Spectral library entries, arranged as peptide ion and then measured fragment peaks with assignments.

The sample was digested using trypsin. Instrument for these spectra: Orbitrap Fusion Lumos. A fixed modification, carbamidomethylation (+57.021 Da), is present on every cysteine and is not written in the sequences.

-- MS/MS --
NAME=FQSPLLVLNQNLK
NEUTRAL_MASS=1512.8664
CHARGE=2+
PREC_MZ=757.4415
129.0984|15
130.0862|12 "y(1)-NH3"
136.0757|22
147.1129|25 "y(1)"
159.0913|54
165.1023|60
183.1492|22 "internal PL-CO"
185.0919|11 "internal SP"
195.0763|14
199.1806|13
211.1441|32 "internal PL"
212.1030|32
242.0813|12
243.1089|15 "internal NQ"
256.1446|14
259.1081|34 "b(2)-NH3"
260.1971|16 "y(2)"
276.1345|77 "b(2)"
280.1659|19 "internal SPL-H2O"
294.1240|31
298.1765|31 "internal SPL"
317.2188|20
324.2285|31 "internal PLL"
339.1465|21
346.1401|11 "b(3)-NH3"
357.2139|12 "y(3)-NH3"
363.1669|27 "b(3)"
364.1290|15
367.2081|13
374.2399|15 "y(3)"
381.1564|20
398.1817|29
411.2607|19 "internal SPLL"
423.2966|17 "internal PLLV"
426.1991|17
470.2371|14 "internal LNQN"
480.2822|26
485.2722|14 "y(4)-NH3"
497.2375|11
502.2997|15 "y(4)"
510.3294|18
583.3187|10
599.3157|20 "y(5)-NH3"
616.3392|66 "y(5)"
634.2950|13
643.3453|24
712.3984|14 "y(6)-NH3"
729.4255|98 "y(6)"
771.3997|19
828.4939|93 "y(7)"
877.4171|22
884.4867|17
937.4930|14
941.5774|79 "y(8)"
990.5004|17
997.5697|17
1054.6621|29 "y(9)"
1151.7144|100 "y(10)"
1153.6619|24
1231.6377|11
1238.7483|72 "y(11)"
1240.6924|36
1377.7532|16
1855.9607|11
Posterior probability: 99%

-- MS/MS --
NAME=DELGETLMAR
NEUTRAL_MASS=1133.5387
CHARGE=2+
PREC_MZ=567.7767
171.1130|2 "internal LG"
175.1193|5 "y(1)"
181.0609|5
187.0716|1 "internal GE"
199.0715|4
203.1218|2
215.1397|2 "internal TL"
217.0818|27 "a(2)"
229.1288|1 "y(2)-NH3"
245.0772|35 "b(2)"
246.1568|3 "y(2)"
288.1198|2 "internal GET"
300.1561|2 "internal ELG"
312.1566|1
313.1865|1
328.1518|2
358.1623|2 "b(3)"
360.1708|3 "y(3)-NH3"
369.2255|2
377.1974|7 "y(3)"
383.1939|2
401.2044|2 "internal LGET"
415.1837|2 "b(4)"
490.2822|8 "y(4)"
591.3297|26 "y(5)"
702.3651|3 "y(6)-H2O"
720.3714|16 "y(6)"
733.3698|2
759.3835|6 "y(7)-H2O"
760.3774|3
777.3936|100 "y(7)"
825.3763|1
872.4607|4 "y(8)-H2O"
890.4783|41 "y(8)"
904.4536|2
1029.5050|3
Posterior probability: 99%